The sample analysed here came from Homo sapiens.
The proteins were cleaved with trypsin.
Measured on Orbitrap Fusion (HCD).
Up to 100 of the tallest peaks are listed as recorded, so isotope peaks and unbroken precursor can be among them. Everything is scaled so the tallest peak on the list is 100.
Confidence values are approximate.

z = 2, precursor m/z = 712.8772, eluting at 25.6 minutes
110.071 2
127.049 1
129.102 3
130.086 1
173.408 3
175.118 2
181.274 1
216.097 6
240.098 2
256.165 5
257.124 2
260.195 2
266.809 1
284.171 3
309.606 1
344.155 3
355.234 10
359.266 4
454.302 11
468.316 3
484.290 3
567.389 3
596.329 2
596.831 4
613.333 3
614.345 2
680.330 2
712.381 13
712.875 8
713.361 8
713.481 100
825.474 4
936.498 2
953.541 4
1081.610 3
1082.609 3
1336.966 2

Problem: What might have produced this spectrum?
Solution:
1) SQQQQLVESLHK: very strong, 99%

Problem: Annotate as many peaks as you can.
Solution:
712.875 → prec²⁺
216.097 → b2
596.831 → y10-NH3²⁺
825.474 → y7
953.541 → y8
344.155 → b3
613.333 → y5
284.171 → y2
129.102 → y1-H2O
484.290 → y4
1082.609 → y9+i
1081.610 → y9
596.329 → y10-H2O²⁺
936.498 → y8-NH3
110.071 → H immonium
130.086 → y1-NH3